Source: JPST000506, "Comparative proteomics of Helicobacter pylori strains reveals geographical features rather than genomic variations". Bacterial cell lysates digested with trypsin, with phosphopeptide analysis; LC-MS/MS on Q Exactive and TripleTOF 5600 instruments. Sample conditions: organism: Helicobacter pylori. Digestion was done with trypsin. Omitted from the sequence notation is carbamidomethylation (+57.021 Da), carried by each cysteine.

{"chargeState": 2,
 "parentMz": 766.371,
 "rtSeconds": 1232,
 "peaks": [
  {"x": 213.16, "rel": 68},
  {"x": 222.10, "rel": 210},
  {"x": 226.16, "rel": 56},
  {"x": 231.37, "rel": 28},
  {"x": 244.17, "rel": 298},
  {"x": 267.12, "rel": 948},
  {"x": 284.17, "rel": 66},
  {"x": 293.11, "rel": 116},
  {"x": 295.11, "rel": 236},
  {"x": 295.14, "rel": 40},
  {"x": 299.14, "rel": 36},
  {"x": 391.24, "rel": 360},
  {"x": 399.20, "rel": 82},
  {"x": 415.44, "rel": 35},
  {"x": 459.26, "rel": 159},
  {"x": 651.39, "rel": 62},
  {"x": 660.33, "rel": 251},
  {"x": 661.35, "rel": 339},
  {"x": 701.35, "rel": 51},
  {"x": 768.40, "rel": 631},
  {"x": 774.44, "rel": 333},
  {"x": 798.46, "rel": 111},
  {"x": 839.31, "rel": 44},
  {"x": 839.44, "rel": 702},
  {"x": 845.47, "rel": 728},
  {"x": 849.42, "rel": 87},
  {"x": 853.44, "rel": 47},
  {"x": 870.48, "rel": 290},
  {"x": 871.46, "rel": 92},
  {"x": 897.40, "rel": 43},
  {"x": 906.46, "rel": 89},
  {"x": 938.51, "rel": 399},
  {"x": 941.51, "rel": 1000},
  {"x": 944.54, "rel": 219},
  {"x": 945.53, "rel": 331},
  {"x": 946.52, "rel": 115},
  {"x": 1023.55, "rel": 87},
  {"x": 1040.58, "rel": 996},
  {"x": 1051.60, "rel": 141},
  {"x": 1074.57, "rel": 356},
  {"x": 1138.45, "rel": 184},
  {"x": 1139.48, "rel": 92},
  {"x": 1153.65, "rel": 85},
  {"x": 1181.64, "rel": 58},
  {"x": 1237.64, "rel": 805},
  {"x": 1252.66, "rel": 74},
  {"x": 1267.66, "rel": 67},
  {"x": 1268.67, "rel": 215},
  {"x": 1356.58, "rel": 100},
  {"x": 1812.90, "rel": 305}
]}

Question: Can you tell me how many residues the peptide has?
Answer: It has 11 residues.

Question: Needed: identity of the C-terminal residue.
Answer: Lysine, K.

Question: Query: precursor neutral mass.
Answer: 1530.727 Da, the result of (m/z minus 1.00728) times 2.

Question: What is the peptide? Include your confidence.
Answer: MYYEFFFIFPK - 99%

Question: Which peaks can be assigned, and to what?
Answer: y2 at 244.17 | y3 at 391.24 | y5 at 651.39 | y6 at 798.46 | y7 at 945.53 | y8 at 1074.57 | y9 at 1237.64 | b2 at 295.11 | y2-H2O at 226.16 | a2 at 267.12
Likely co-fragmented peptide: APYTNLPIAVLVNGGSASASEIVAGALQDHK (4+), giving y2 at 284.17 | b6 at 660.33 | y7 at 768.40 | y8 at 839.44 | b8 at 870.48 | y9 at 938.51 | b9 at 941.51 | b10 at 1040.58 | y10 at 1051.60